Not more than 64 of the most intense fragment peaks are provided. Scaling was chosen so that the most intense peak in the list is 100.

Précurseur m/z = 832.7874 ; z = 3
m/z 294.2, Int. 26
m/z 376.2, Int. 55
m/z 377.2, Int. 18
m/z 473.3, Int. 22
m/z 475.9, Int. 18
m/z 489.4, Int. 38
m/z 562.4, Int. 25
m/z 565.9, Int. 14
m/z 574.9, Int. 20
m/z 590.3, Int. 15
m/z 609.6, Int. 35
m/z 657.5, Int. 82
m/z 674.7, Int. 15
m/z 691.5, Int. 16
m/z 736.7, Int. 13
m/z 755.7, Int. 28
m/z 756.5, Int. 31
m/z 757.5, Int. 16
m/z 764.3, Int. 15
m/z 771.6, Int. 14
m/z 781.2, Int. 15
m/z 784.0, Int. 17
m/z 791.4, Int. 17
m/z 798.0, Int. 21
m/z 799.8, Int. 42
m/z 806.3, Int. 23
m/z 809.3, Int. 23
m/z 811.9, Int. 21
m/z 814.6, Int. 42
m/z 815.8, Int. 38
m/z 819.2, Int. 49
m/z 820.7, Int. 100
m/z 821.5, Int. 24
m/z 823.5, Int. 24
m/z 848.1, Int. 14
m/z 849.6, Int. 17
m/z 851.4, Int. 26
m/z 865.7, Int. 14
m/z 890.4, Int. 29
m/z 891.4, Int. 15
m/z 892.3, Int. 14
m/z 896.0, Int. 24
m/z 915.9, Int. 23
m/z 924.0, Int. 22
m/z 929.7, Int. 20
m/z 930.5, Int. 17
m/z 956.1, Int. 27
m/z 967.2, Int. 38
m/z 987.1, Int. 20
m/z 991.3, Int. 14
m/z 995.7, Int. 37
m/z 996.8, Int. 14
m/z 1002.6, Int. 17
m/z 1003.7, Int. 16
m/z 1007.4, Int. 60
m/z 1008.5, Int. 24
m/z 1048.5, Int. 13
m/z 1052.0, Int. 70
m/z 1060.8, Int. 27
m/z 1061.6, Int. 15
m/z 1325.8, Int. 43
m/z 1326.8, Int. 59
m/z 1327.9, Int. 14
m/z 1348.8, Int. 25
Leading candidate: [+229.1629]-IELIQDFEMPTVC[+57.0215]TTIK[+229.1629]
Estimated confidence: very strong
Not ruled out: none
Calculated monoisotopic mass: 2495.3421 Da
Bonds covered: 8 of 16
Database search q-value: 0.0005
Protein: Nucleolar protein 10 (NOL10, Q9BSC4)
Position in protein: 43-59
Precursor neutral mass: 2495.340 Da
Order not fixed by the main ion series: I1-E8, P10-T11
Peak assignments: 376.2: y1 | 377.2: y1 13C | 475.9: y6++ | 489.4: y2 | 574.9: y8++ | 590.3: y3 | 609.6: b8++ | 691.5: y4 | 814.6: b12-H2O++ | 823.5: b12++ | 851.4: y5 | 995.7: b15-H2O++ | 1052.0: b16-H2O++ or y7 | 1348.8: b9

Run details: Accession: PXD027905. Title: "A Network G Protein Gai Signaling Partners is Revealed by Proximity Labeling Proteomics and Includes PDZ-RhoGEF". Source species: Homo sapiens. Reduction with DTT, chloroacetamide alkylation, trypsin digestion, C18 desalting, TMT10plex labeling, pooled, high-pH reversed-phase fractionation into 8 fractions; nano-LC C18 50 cm, Orbitrap Fusion, multinotch SPS-MS3 quantitation. The protease here was trypsin. The mass spectrometer used was Orbitrap Fusion, with CID as the fragmentation method. Fragment masses are of low resolution, good to about 0.5 m/z.